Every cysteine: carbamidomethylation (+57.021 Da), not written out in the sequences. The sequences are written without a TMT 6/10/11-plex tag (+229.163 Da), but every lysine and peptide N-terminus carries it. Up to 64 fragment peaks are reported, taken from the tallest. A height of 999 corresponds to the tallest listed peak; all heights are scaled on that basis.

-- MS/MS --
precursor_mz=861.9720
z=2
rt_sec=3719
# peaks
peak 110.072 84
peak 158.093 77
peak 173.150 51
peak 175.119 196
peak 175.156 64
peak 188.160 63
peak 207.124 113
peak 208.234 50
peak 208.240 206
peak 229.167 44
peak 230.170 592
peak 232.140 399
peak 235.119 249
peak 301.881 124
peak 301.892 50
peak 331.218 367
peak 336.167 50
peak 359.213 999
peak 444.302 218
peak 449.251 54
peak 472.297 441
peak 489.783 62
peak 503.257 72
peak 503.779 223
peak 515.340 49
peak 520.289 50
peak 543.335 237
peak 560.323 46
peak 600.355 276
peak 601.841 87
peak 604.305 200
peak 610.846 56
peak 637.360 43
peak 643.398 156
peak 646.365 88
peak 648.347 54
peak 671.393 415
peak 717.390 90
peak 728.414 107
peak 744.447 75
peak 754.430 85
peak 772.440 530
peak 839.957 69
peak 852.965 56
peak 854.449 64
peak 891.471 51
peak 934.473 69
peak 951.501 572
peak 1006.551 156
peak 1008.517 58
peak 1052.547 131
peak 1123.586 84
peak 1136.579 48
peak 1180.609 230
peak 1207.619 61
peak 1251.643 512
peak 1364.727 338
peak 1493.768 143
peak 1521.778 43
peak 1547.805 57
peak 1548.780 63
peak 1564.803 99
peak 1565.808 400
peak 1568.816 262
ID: EIAGATPHITAAEGR (99%)
Molecular formula: C71[13C]4H124N21[15N]O24
Calculated monoisotopic mass: 1721.9263 Da
Mass error: +1.8 ppm
Matched intensity: 80%
Organism: Mus musculus
Order not fixed by the main ion series: A12-E13
Peak identities: {"110.072": "immonium H", "158.093": "y1-NH3", "175.119": "y1", "207.124": "int(PH-CO)", "230.170": "cleaved tag", "232.140": "y2", "235.119": "int(PH)", "331.218": "a1", "336.167": "int(TPH)", "359.213": "b1", "444.302": "a2", "449.251": "int(TPHI)", "472.297": "b2", "503.257": "y5", "503.779": "b8 2+", "515.340": "a3", "520.289": "int(PHITA)", "543.335": "b3", "560.323": "b9 2+", "600.355": "b4", "601.841": "b10-H2O 2+", "604.305": "y6", "610.846": "b10 2+", "637.360": "b11-H2O 2+", "643.398": "a5", "646.365": "b11 2+", "671.393": "b5", "717.390": "y7", "744.447": "a6", "754.430": "b6-H2O", "772.440": "b6", "852.965": "precursor-H2O 2+", "854.449": "y8", "934.473": "y9-NH3", "951.501": "y9", "1006.551": "b8", "1052.547": "y10", "1123.586": "y11", "1180.609": "y12", "1251.643": "y13", "1364.727": "y14"}

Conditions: Species: Mus musculus. Proteins were proteolysed with trypsin. Peptides were fragmented with HCD and the spectra were recorded on Q Exactive HF.